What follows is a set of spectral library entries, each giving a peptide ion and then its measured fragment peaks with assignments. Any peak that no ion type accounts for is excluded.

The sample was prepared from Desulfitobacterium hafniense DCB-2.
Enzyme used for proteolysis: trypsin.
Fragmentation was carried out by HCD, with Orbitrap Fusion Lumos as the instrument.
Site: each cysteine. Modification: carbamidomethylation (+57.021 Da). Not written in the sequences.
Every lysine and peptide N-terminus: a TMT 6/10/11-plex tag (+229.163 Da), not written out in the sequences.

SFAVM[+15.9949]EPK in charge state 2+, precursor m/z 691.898
219.115|16 "int FA"
230.172|558 "tag ion"
289.210|115 "a1"
317.205|276 "b1"
376.280|108 "y1"
436.280|242 "a2"
446.265|27 "b2-H2O"
464.275|266 "b2"
473.333|859 "y2"
507.318|125 "a3"
535.313|521 "b3"
584.366|102 "y3-H2O"
602.377|85 "y3"
606.387|420 "a4"
634.383|343 "b4"
659.899|1000 "p-CH4SO++"
682.894|25 "p-H2O++"
685.415|257 "y4-CH4SO"
717.420|209 "b5-CH4SO"
749.414|29 "y4"
781.419|37 "b5"
784.484|102 "y5-CH4SO"
846.464|297 "b6-CH4SO"
855.522|95 "y6-CH4SO"
910.463|35 "b6"
1002.592|60 "y7-CH4SO"
Chance of being right: 0.99

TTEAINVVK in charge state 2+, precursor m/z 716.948
186.125|38 "int NV-CO"
214.120|31 "int NV"
228.136|46 "int IN"
230.172|1000 "tag ion"
231.100|41 "int TE"
299.174|52 "int AIN"
302.137|68 "int TEA"
303.225|138 "a1"
331.221|270 "b1"
376.279|560 "y1"
404.274|68 "a2"
414.258|32 "b2-H2O"
432.269|115 "b2"
475.348|327 "y2"
533.318|177 "a3"
543.303|37 "b3-H2O"
561.313|576 "b3"
574.418|120 "y3"
604.356|125 "a4"
632.351|637 "b4"
688.461|282 "y4"
707.943|61 "p-H2O++"
745.436|394 "b5"
801.545|127 "y5"
831.483|88 "a6"
859.479|675 "b6"
872.577|171 "y6"
930.552|90 "a7"
958.548|299 "b7"
1001.627|52 "y7"
1057.616|131 "b8"
1102.676|84 "y8"
Chance of being right: 0.99

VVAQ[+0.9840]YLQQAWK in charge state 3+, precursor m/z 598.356
101.072|84 "imm. Q"
136.077|381 "imm. Y"
159.093|101 "imm. W"
230.172|512 "tag ion"
242.152|49 "int LQ"
257.127|46 "int QQ"
273.170|55 "y2-NH3++"
301.246|79 "a1"
329.242|148 "b1"
376.279|1000 "y1"
428.311|144 "b2"
499.349|228 "b3"
545.330|50 "y2-NH3"
562.360|454 "y2"
600.396|85 "a4"
628.392|842 "b4"
633.398|317 "y3"
744.434|59 "y4-NH3"
761.458|98 "y4"
763.462|132 "a5"
791.457|736 "b5"
872.490|48 "y5-NH3"
904.541|190 "b6"
1015.579|72 "b7-NH3"
1032.599|56 "b7"
Chance of being right: 0.99

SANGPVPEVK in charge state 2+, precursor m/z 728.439
230.172|1000 "tag ion"
289.210|96 "a1"
317.205|99 "b1"
360.248|43 "a2"
376.279|118 "y1"
388.243|69 "b2"
475.348|48 "y2"
502.287|72 "b3"
559.309|70 "b4"
656.364|34 "b5"
701.446|129 "y4"
755.432|55 "b6"
981.524|42 "b8"
Chance of being right: 0.99